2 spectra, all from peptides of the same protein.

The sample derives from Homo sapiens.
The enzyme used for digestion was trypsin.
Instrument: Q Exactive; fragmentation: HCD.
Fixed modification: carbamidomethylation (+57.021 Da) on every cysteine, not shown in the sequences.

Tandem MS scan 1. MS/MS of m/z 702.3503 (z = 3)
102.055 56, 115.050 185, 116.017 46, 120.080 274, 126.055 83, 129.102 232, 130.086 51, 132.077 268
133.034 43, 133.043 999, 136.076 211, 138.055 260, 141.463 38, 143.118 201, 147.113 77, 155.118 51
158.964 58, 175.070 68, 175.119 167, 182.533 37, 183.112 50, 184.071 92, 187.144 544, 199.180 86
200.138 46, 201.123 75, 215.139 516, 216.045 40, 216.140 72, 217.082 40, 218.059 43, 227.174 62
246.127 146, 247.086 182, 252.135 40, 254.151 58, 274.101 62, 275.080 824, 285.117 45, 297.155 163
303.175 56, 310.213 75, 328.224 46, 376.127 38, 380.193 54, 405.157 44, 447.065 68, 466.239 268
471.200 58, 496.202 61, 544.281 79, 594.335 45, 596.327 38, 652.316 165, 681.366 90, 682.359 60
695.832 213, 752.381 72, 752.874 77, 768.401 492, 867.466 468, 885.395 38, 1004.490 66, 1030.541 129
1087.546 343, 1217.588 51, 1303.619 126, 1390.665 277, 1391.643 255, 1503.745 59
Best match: GGCITLISSEGYVSSKYAGR (prob. 99%)
Labelled peaks: 175.119 (y1); 303.175 (y3); 466.239 (y4); 594.335 (y5); 681.366 (y6); 768.401 (y7); 867.466 (y8); 1030.541 (y9); 1087.546 (y10); 544.281 (y10++); 1303.619 (y12); 652.316 (y12++); 1390.665 (y13); 695.832 (y13++); 1503.745 (y14); 752.381 (y14++); 115.050 (b2); 275.080 (b3); 471.200 (b5-H2O); 247.086 (a3); 175.070 (int. SS); 183.112 (int. IS-H2O); 187.144 (int. IT-CO); 199.180 (int. LI-CO); 201.123 (int. IS); 215.139 (int. IT); 217.082 (int. SE); 218.059 (int. GC); 227.174 (int. LI); 274.101 (int. SEG); 310.213 (int. ITL-H2O); 328.224 (int. ITL); 102.055 (imm(E)); 133.043 (imm(C(cam))); 136.076 (imm(Y)); 216.140 (int. IT isotope)

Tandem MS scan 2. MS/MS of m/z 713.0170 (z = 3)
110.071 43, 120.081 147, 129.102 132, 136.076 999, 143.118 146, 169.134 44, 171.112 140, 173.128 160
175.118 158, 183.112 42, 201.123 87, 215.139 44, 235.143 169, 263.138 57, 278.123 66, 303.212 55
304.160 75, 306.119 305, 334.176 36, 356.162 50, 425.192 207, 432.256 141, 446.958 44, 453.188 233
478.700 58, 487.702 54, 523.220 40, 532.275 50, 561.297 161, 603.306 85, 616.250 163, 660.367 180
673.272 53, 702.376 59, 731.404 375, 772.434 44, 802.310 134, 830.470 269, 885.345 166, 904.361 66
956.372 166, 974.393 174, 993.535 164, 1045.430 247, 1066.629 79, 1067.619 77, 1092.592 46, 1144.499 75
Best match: (pyro)-QGHFYGETAAVYVAVEERK (prob. 99%)
Labelled peaks: 303.212 (y2); 432.256 (y3); 561.297 (y4); 660.367 (y5); 731.404 (y6); 830.470 (y7); 993.535 (y8); 1092.592 (y9); 306.119 (b3); 453.188 (b4); 616.250 (b5); 673.272 (b6); 802.310 (b7); 974.393 (b9); 487.702 (b9++); 1045.430 (b10); 523.220 (b10++); 1144.499 (b11); 129.102 (y1-H2O); 885.345 (b8-H2O); 956.372 (b9-H2O); 478.700 (b9-H2O++); 278.123 (a3); 425.192 (a4); 143.118 (int. AV-CO); 171.112 (int. AV); 235.143 (int. VY-CO); 263.138 (int. VY); 334.176 (int. AVY); 110.071 (imm(H)); 120.081 (imm(F)); 136.076 (imm(Y))

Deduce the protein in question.
Polymeric immunoglobulin receptor (PIGR, P01833).

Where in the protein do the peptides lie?
GGCITLISSEGYVSSKYAGR (62-81), QGHFYGETAAVYVAVEERK (548-566).

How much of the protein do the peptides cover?
Covered: 39 of 764 residues = 5%.